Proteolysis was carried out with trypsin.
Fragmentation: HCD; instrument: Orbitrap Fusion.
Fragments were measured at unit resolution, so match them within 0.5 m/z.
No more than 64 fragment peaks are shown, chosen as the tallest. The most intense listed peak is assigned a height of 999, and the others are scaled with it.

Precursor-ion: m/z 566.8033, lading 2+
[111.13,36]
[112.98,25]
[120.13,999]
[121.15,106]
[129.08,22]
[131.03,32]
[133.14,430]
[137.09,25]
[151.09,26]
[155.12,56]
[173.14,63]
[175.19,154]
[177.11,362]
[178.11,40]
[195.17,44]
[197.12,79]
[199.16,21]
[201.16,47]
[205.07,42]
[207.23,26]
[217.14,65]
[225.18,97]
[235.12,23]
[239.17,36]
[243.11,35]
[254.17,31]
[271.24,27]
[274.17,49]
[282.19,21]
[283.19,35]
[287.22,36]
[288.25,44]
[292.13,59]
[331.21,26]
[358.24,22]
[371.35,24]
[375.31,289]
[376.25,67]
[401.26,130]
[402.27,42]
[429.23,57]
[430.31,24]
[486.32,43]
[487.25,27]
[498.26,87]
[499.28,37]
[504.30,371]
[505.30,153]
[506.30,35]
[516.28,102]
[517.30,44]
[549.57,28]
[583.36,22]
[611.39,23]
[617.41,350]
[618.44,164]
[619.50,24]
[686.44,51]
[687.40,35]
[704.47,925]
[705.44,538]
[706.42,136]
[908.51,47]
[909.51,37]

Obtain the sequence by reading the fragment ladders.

Converting the precursor at m/z 566.8033 (2+) to neutral mass gives 1131.592 Da.

The y-ion series, read from the C-terminus, with a start of 19.018 (water plus a proton):
y1 175.19: +156.17 = R
y2 288.25: +113.06 = L/I
y3 375.31: +87.06 = S
y4 504.30: +128.99 = E
y5 617.41: +113.11 = L/I
y6 704.47: +87.06 = S
y8 908.51: +204.04 = perhaps C + T, or F + G, or G + M(+15.99) (order unknown)
The gap from the last y ion to the whole peptide (MH+) is 224.09, which corresponds to perhaps H + S (order unknown)

b ladder, read from the N-terminal end, beginning with a proton (1.007):
b2 225.18: +224.17 = perhaps H + S (order unknown)
b3 282.19: +57.01 = G
b4 429.23: +147.04 = F
b5 516.28: +87.05 = S

From these steps alone: [224.17]GFSLESLR. Each L may be isoleucine.

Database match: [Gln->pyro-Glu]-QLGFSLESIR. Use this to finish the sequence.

[Gln->pyro-Glu]-QL accounts for the 224.17 gap (calc. 224.116).
The peptide's calculated mass is 1131.592 Da.

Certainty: confident, 99%
Fragment assignments:
m/z 175.19: y1
m/z 288.25: y2
m/z 375.31: y3
m/z 504.30: y4
m/z 617.41: y5
m/z 704.47: y6
m/z 908.51: y8
m/z 225.18: b2
m/z 282.19: b3
m/z 429.23: b4
m/z 516.28: b5
m/z 271.24: y2-NH3
m/z 358.24: y3-NH3
m/z 486.32: y4-H2O
m/z 686.44: y6-H2O
m/z 207.23: b2-H2O
m/z 498.26: b5-H2O
m/z 611.39: b6-H2O
m/z 197.12: a2
m/z 254.17: a3
m/z 401.26: a4
m/z 120.13: imm. F
m/z 376.25: y3 isotope
m/z 505.30: y4 isotope
m/z 517.30: b5 isotope
m/z 618.44: y5 isotope
m/z 705.44: y6 isotope